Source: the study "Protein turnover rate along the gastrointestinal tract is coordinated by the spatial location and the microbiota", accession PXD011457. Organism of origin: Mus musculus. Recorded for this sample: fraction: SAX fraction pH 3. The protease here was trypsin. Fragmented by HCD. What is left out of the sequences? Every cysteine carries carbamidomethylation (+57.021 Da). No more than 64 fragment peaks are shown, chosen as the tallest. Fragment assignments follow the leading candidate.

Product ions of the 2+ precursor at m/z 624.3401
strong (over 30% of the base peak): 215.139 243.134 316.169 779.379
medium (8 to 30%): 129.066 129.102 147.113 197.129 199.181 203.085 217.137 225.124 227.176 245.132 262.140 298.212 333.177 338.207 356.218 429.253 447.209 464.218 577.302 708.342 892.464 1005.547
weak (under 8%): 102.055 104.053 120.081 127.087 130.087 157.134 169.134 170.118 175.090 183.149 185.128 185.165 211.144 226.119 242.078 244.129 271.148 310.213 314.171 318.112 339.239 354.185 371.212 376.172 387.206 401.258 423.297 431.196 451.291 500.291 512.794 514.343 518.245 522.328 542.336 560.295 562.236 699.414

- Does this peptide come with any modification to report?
  The answer is no.

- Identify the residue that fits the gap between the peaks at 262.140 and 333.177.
  A gap of 71.037 fits alanine (A), residue mass 71.037.

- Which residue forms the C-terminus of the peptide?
  It is lysine (K).

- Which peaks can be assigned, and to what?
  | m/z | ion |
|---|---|
| 147.11 | y1 |
| 262.14 | y2 |
| 333.18 | y3 |
| 464.22 | y4 |
| 577.30 | y5 |
| 708.34 | y6 |
| 779.38 | y7 |
| 892.46 | y8 |
| 1005.55 | y9 |
| 243.13 | b2 |
| 356.22 | b3 |
| 129.10 | y1-H2O |
| 130.09 | y1-NH3 |
| 244.13 | y2-H2O |
| 225.12 | b2-H2O |
| 338.21 | b3-H2O |
| 451.29 | b4-H2O |
| 522.33 | b5-H2O |
| 102.06 | a1 |
| 215.14 | a2 |
| 157.13 | internal LA-CO |
| 175.09 | internal AM-CO |
| 185.13 | internal LA |
| 199.18 | internal IL-CO |
| 203.09 | internal AM |
| 217.14 | internal ML-CO |
| 227.18 | internal IL |
| 245.13 | internal ML |
| 298.21 | internal LLA |
| 316.17 | internal LAM |
| 318.11 | internal MAD |
| 376.17 | internal MLM |
| 429.25 | internal LLAM |
| 431.20 | internal LMAD |
| 447.21 | internal AMLM |
| 104.05 | imm M |

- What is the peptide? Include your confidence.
  EILLAMLMADK
P(correct): 99%

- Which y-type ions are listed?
  y1, y2, y3, y4, y5, y6, y7, y8 and y9.